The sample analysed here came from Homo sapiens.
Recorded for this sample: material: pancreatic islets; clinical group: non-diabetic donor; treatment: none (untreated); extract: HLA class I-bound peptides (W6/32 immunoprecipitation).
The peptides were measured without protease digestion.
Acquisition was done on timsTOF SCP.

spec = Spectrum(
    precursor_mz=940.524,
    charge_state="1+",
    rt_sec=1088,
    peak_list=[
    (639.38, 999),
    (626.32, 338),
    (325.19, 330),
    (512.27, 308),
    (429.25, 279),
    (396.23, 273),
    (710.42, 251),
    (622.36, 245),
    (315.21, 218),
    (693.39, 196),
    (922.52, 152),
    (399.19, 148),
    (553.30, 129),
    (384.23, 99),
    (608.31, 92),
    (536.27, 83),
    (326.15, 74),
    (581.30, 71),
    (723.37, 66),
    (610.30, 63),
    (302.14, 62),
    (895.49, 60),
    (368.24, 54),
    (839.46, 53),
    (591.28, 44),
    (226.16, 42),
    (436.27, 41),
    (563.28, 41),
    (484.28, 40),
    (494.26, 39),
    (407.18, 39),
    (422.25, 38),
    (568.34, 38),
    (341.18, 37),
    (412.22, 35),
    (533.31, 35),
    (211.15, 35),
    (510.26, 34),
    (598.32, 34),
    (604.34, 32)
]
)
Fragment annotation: {"315.21": "y3 +PKA", "429.25": "y4 +N", "639.38": "y6 +PL", "710.42": "y7 +A", "839.46": "y8 +E", "302.14": "b3 +TEA", "399.19": "b4 +P", "512.27": "b5 +L", "626.32": "b6 +N", "723.37": "b7 +P", "412.22": "y4-NH3", "622.36": "y6-NH3", "693.39": "y7-NH3", "494.26": "b5-H2O", "608.31": "b6-H2O", "484.28": "a5", "598.32": "a6", "211.15": "int(PL)", "226.16": "int(PK)", "325.19": "int(PLN)", "396.23": "int(APLN)", "422.25": "int(PLNP)"}
Peptide: TEAPLNPKA
Confidence: 0.99
Formula: C41H69N11O14 | Explained intensity: 79% | Bond coverage: 7 of 8 | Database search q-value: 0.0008